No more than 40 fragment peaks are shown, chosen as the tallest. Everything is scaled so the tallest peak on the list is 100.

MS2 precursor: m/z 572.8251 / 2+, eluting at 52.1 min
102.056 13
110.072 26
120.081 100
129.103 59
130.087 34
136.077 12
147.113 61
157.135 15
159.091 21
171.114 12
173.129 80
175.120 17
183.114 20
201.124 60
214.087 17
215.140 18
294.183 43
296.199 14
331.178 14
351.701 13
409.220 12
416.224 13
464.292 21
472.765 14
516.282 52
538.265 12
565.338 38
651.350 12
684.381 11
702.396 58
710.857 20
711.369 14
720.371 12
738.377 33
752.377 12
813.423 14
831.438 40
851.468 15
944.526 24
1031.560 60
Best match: ISLEHTGIFK
Confidence: 99%
Elemental formula: C53H85N13O15
Theoretical neutral mass: 1143.6288 Da
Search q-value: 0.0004
Measured neutral mass: 1143.636 Da
Explained peaks: 102.056: Imm-E, 110.072: Imm-H, 120.081: Imm-F, 129.103: y1-H2O, 130.087: y1-NH3, 147.113: y1, 171.114: GI internal, 173.129: a2, 183.114: b2-H2O, 201.124: b2, 294.183: y2, 296.199: b3-H2O, 351.701: y6(2+), 409.220: HTGI internal, 416.224: y7(2+), 464.292: y4, 472.765: y8(2+), 516.282: y9(2+), 565.338: y5, 684.381: y6-H2O, 702.396: y6, 720.371: b7-H2O, 738.377: b7, 813.423: y7-H2O, 831.438: y7, 851.468: b8, 944.526: y8, 1031.560: y9

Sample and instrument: The specimen is from Saccharomyces cerevisiae. Recorded for this sample: material: mitochondria; genotype: wild type; method: Orbitrap Exploris 480, DDA positive mode. The digest was prepared with trypsin. Peptide fragmentation: HCD.